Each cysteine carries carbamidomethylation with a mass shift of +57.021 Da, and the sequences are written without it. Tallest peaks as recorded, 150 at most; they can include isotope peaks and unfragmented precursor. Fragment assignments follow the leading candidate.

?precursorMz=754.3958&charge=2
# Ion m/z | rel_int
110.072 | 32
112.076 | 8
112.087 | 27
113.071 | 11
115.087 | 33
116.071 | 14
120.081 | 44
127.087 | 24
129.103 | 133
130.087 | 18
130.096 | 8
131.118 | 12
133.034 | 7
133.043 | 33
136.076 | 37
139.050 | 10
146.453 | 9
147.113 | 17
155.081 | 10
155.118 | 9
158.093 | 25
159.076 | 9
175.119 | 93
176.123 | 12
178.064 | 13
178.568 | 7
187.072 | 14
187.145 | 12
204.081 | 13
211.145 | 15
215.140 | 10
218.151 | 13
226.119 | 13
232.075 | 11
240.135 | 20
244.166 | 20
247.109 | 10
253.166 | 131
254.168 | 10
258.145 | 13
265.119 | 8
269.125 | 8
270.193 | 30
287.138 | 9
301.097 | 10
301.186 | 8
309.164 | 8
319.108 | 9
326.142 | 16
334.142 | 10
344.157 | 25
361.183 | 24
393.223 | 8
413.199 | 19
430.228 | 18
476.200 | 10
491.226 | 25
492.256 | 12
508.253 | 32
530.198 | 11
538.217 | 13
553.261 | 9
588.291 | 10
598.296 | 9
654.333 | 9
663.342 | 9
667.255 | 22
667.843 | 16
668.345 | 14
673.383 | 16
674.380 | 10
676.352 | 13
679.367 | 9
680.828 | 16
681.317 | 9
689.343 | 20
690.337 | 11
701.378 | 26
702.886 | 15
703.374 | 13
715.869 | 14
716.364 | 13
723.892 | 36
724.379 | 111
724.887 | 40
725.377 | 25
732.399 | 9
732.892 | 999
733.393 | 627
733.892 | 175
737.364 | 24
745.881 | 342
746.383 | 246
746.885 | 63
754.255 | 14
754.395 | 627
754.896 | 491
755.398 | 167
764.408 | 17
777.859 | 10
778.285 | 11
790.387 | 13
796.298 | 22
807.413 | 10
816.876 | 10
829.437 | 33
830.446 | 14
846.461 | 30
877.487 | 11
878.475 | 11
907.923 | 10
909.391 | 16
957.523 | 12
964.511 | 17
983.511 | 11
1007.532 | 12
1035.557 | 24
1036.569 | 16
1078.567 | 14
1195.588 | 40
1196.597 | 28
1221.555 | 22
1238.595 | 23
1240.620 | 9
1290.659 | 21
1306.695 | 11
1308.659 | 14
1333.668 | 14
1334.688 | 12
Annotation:
175.119 y1 +R
361.183 y3 +GE
508.253 y4 +F
807.413 y6 +QK[Carbamyl]
1007.532 y8 +SI
1078.567 y9 +A
1238.595 y10 +C
270.193 b2 +LR
430.228 b3 +C
588.291 b5 +AS
701.378 b6 +I
829.437 b7 +Q
1333.668 b11
158.093 y1-NH3
287.138 y2-NH3
344.157 y3-NH3
491.226 y4-NH3
790.387 y6-NH3
689.343 y11-NH3(2+)
253.166 b2-NH3
413.199 b3-NH3
983.511 b8-NH3
492.256 b8-NH3(2+)
673.383 a6
745.881 p-NH3(2+)
754.395 p(2+)
301.097 internal CAS-H2O
319.108 internal CAS
334.142 internal FGE
112.087 R-NH3 immonium
120.081 F immonium
133.043 C(cam) immonium
176.123 y1 isotope
254.168 b2-NH3 isotope
746.383 p-NH3(2+) isotope
746.885 p-NH3(2+) 2nd isotope
754.896 p(2+) isotope
755.398 p(2+) 2nd isotope
830.446 b7 isotope
Putative peptide: LRCASIQK[Carbamyl]FGER
Est. probability: 0.90
Modified residues: carbamylation on K8
Molecular formula: C63H106N22O19S
Calculated mass: 1506.7725 Da
Precursor error: +3.0 ppm
Bond coverage: 9 of 11
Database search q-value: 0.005
Source protein: Albumin (ALB, P02769)
Position in protein: 221-232
Order taken from the database: L1-R2, G10-E11

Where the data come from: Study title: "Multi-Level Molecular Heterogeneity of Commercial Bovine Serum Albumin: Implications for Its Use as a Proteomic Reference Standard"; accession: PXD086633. The sample derives from Bos taurus. The sample: material: commercial serum albumin preparation; commercial source: VWR; extract: reduced, carbamidomethylated, trypsin digest. Digestion protease: trypsin. Spectra were recorded on Q Exactive using HCD fragmentation.